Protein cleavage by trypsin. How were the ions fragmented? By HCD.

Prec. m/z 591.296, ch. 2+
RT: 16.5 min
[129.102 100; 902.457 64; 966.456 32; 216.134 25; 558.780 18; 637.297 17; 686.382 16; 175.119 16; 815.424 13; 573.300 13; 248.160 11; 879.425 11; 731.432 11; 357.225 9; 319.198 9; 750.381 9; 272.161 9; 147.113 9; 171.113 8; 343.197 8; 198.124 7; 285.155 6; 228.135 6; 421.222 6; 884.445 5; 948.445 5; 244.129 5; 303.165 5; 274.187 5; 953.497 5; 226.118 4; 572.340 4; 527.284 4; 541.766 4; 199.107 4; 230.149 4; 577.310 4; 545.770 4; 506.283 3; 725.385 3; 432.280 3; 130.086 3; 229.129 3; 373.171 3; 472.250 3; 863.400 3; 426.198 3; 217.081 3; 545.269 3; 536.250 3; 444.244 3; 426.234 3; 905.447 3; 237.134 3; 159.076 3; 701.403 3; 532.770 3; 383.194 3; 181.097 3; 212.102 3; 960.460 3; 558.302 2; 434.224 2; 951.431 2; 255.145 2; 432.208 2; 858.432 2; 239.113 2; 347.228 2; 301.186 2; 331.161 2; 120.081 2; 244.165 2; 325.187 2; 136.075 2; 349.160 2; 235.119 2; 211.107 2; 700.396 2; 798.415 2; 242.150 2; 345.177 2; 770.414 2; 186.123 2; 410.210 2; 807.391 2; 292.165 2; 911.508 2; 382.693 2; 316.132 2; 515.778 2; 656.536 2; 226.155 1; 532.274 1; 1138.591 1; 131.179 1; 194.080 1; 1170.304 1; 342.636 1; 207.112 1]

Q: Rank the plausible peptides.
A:
* SKSEITDM(+15.99)VR (0.99)

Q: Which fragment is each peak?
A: 902.457: y8-CH4SO; 966.456: y8; 216.134: b2; 637.297: y5; 686.382: y6-CH4SO; 175.119: y1; 815.424: y7-CH4SO; 573.300: y5-CH4SO; 879.425: y7; 357.225: y3-CH4SO; 750.381: y6; 198.124: b2-H2O; 285.155: b3-H2O; 421.222: y3; 948.445: y8-H2O; 303.165: b3; 274.187: y2; 527.284: b5-H2O; 199.107: b2-NH3; 472.250: y4-CH4SO; 536.250: y4; 432.208: b4; 345.177: internal-KSE

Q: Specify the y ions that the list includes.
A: y1, y2, y3, y4, y5, y6, y7 and y8.

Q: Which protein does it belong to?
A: Type II inositol 1,4,5-trisphosphate 5-phosphatase (INPP5B, P32019), residues 294 to 303.

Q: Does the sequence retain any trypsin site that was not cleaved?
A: After K2; 1 in total.

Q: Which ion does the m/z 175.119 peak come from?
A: The ion observed at m/z 175.119 is y1. It represents the last residue (R), charge 1+.